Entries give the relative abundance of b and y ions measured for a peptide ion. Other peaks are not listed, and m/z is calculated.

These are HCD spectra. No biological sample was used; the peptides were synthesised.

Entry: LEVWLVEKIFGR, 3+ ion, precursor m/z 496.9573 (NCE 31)
175.119 (int. 3) [y1] 232.140 (int. 6) [y2] 243.134 (int. 68) [b2] 246.650 (int. 1) [y4^2] 310.698 (int. 4) [y5^2] 342.202 (int. 7) [b3]
375.219 (int. 3) [y6^2] 379.209 (int. 21) [y3] 424.753 (int. 17) [y7^2] 481.295 (int. 45) [y8^2] 492.293 (int. 24) [y4] 528.282 (int. 10) [b4]
574.335 (int. 80) [y9^2] 620.388 (int. 26) [y5] 623.869 (int. 100) [y10^2] 629.366 (int. 1) [b10^2] 641.366 (int. 1) [b5] 688.390 (int. 45) [y11^2]
740.434 (int. 1) [b6] 749.430 (int. 48) [y6] 848.499 (int. 55) [y7] 961.583 (int. 39) [y8] 997.572 (int. 1) [b8] 1147.662 (int. 6) [y9]

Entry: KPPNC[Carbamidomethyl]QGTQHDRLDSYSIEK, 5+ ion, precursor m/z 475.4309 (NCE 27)
147.113 (int. 17) [y1] 219.129 (int. 5) [b4^2] 226.155 (int. 15) [b2] 276.155 (int. 9) [y2] 299.144 (int. 5) [b5^2] 323.208 (int. 3) [b3]
389.239 (int. 3) [y3] 437.251 (int. 14) [b4] 476.271 (int. 100) [y4] 531.262 (int. 7) [y13^3] 550.269 (int. 66) [y14^3] 597.281 (int. 9) [b5]
613.307 (int. 9) [y10^2] 646.299 (int. 12) [y16^3] 681.836 (int. 11) [y11^2]

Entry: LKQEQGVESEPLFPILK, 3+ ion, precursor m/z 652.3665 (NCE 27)
147.113 (int. 4) [y1] 235.670 (int. 1) [y4^2] 242.186 (int. 7) [b2] 260.197 (int. 4) [y2] 309.205 (int. 1) [y5^2] 314.177 (int. 1) [b5^2]
342.687 (int. 1) [b6^2] 370.245 (int. 2) [b3] 373.281 (int. 1) [y3] 392.222 (int. 4) [b7^2] 414.273 (int. 89) [y7^2] 456.743 (int. 7) [b8^2]
470.334 (int. 30) [y4] 478.794 (int. 1) [y8^2] 499.287 (int. 3) [b4] 500.259 (int. 6) [b9^2] 564.780 (int. 5) [b10^2] 586.832 (int. 1) [y10^2]
613.307 (int. 2) [b11^2] 617.402 (int. 21) [y5] 627.346 (int. 7) [b5] 669.849 (int. 1) [b12^2] 684.367 (int. 6) [b6] 728.906 (int. 1) [y13^2]
730.486 (int. 9) [y6] 743.383 (int. 1) [b13^2] 783.436 (int. 14) [b7] 791.909 (int. 1) [b14^2] 827.539 (int. 100) [y7] 848.451 (int. 1) [b15^2]
857.457 (int. 1) [y15^2] 912.479 (int. 10) [b8] 921.504 (int. 1) [y16^2] 956.582 (int. 3) [y8] 999.511 (int. 6) [b9] 1043.614 (int. 9) [y9]
1128.553 (int. 12) [b10] 1172.656 (int. 5) [y10] 1338.690 (int. 1) [b12] 1485.758 (int. 1) [b13]

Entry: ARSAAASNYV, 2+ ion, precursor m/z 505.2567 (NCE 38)
118.086 (int. 9) [y1] 228.146 (int. 3) [b2] 264.648 (int. 1) [b6^2] 281.150 (int. 11) [y2] 308.164 (int. 2) [b7^2] 315.178 (int. 2) [b3]
386.215 (int. 5) [b4] 446.717 (int. 2) [b9^2] 457.252 (int. 26) [b5] 528.289 (int. 34) [b6] 615.321 (int. 19) [b7] 729.364 (int. 100) [b8]
892.427 (int. 3) [b9]

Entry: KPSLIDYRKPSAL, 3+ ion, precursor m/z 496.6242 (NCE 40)
132.102 (int. 57) [y1] 157.097 (int. 61) [b3^2] 203.139 (int. 25) [y2] 226.155 (int. 33) [b2] 270.181 (int. 5) [b5^2] 290.171 (int. 5) [y3]
313.187 (int. 6) [b3] 327.695 (int. 1) [b6^2] 336.214 (int. 1) [y6^2] 387.224 (int. 21) [y4] 417.745 (int. 100) [y7^2] 426.271 (int. 15) [b4]
475.259 (int. 7) [y8^2] 487.277 (int. 5) [b8^2] 515.319 (int. 11) [y5] 531.801 (int. 15) [y9^2] 539.355 (int. 5) [b5] 551.324 (int. 2) [b9^2]
588.343 (int. 15) [y10^2] 599.851 (int. 1) [b10^2] 631.859 (int. 22) [y11^2] 654.382 (int. 21) [b6] 671.420 (int. 10) [y6] 678.885 (int. 1) [b12^2]
680.385 (int. 21) [y12^2] 834.483 (int. 66) [y7] 949.510 (int. 56) [y8] 973.547 (int. 11) [b8] 1062.594 (int. 34) [y9] 1175.678 (int. 14) [y10]
1262.710 (int. 16) [y11]

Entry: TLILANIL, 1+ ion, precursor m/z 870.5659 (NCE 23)
215.139 (int. 3) [b2] 245.186 (int. 1) [y2] 328.223 (int. 16) [b3] 359.229 (int. 2) [y3] 430.266 (int. 5) [y4] 441.307 (int. 14) [b4]
512.344 (int. 23) [b5] 543.350 (int. 12) [y5] 626.387 (int. 51) [b6] 656.434 (int. 6) [y6] 739.471 (int. 100) [b7]

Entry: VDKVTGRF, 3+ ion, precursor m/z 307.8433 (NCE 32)
166.086 (int. 2) [y1] 322.187 (int. 3) [y2] 343.198 (int. 11) [b3] 379.209 (int. 21) [y3] 480.257 (int. 100) [y4] 579.325 (int. 98) [y5]

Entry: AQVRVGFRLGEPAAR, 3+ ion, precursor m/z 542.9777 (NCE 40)
175.119 (int. 91) [y1] 200.103 (int. 49) [b2] 207.627 (int. 12) [y4^2] 228.140 (int. 3) [b4^2] 246.156 (int. 5) [y2] 299.171 (int. 5) [b3]
317.193 (int. 9) [y3] 357.201 (int. 2) [y7^2] 414.246 (int. 100) [y4] 435.251 (int. 4) [y8^2] 455.272 (int. 12) [b4] 457.770 (int. 16) [b8^2]
508.785 (int. 5) [y9^2] 537.296 (int. 35) [y10^2] 542.822 (int. 12) [b10^2] 586.830 (int. 40) [y11^2] 600.310 (int. 46) [y6] 607.344 (int. 79) [b11^2]
611.362 (int. 7) [b6] 655.870 (int. 7) [b12^2] 691.389 (int. 27) [b13^2] 713.394 (int. 53) [y7] 726.907 (int. 11) [b14^2] 758.431 (int. 8) [b7]
869.495 (int. 6) [y8]

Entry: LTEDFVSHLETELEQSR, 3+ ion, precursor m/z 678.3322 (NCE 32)
175.119 (int. 10) [y1] 215.139 (int. 60) [b2] 262.151 (int. 10) [y2] 316.672 (int. 2) [y5^2] 344.182 (int. 2) [b3] 390.210 (int. 25) [y3]
459.209 (int. 7) [b4] 519.252 (int. 33) [y4] 606.277 (int. 2) [b5] 621.310 (int. 49) [y10^2] 632.336 (int. 37) [y5] 664.826 (int. 51) [y11^2]
705.345 (int. 4) [b6] 714.360 (int. 26) [y12^2] 761.379 (int. 22) [y6] 787.894 (int. 43) [y13^2] 792.377 (int. 1) [b7] 845.408 (int. 64) [y14^2]
862.427 (int. 56) [y7] 909.929 (int. 100) [y15^2] 929.436 (int. 13) [b8] 929.939 (int. 1) [b16^2] 960.453 (int. 87) [y16^2] 991.469 (int. 80) [y8]
1042.520 (int. 2) [b9] 1104.553 (int. 68) [y9] 1171.563 (int. 4) [b10] 1241.612 (int. 24) [y10] 1328.644 (int. 45) [y11] 1401.653 (int. 3) [b12]
1427.713 (int. 6) [y12] 1689.808 (int. 1) [y14]